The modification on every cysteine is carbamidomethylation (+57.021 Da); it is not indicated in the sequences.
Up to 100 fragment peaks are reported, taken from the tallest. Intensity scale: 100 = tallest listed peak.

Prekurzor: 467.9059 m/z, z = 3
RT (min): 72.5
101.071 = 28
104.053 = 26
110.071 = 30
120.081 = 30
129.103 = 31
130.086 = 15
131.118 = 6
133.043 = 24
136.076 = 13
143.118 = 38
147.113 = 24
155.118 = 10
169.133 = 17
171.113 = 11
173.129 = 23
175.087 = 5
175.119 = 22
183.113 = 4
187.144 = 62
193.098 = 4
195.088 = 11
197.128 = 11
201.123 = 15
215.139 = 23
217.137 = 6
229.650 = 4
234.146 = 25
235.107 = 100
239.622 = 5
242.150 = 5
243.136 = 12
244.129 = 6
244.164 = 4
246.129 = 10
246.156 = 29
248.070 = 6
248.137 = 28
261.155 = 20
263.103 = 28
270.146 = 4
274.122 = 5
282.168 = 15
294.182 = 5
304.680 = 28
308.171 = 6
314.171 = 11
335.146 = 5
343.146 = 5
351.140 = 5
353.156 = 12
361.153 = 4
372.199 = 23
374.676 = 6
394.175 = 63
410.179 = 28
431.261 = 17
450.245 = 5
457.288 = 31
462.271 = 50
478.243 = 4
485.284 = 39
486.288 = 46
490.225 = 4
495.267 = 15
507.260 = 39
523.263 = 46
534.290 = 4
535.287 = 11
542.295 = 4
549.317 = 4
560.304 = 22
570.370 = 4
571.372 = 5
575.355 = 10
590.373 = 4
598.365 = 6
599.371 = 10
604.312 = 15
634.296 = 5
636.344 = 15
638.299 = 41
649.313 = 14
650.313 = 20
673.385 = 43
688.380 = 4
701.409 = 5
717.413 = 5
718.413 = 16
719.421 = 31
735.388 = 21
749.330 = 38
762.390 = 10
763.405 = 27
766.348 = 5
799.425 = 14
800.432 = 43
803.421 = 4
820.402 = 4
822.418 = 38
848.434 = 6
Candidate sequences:
* SQHGILQMICSK: very strong
Mods: only the fixed ones | Precursor error: +3.9 ppm | Bonds covered: 9 of 11 | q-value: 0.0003 | Taxon: Mus musculus | Observed mass: 1400.696 Da | Order not shown by the fragments: S1-H3
Fragment assignments: 147.113 [y1] | 234.146 [y2] | 394.175 [y3] | 507.260 [y4] | 638.299 [y5] | 353.156 [b3] | 410.179 [b4] | 523.263 [b5] | 636.344 [b6] | 129.103 [y1-H2O] | 130.086 [y1-NH3] | 749.330 [y6-NH3] | 374.676 [y6-H2O²⁺] | 335.146 [b3-H2O] | 495.267 [a5] | 308.171 [internal HGI] | 361.153 [internal ICS] | 101.071 [immonium Q] | 104.053 [immonium M] | 110.071 [immonium H] | 133.043 [immonium C(cam)]

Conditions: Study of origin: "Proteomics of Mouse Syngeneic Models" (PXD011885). Sample organism: Mus musculus. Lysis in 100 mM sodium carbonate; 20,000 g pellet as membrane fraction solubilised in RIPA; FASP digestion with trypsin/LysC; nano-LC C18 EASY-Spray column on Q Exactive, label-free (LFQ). Sample details: strain: LLCsr; tumor type: lung cancer; extract: membrane-enriched fraction. Proteins were cut into peptides with trypsin. Fragmentation was carried out by HCD, with Q Exactive as the instrument.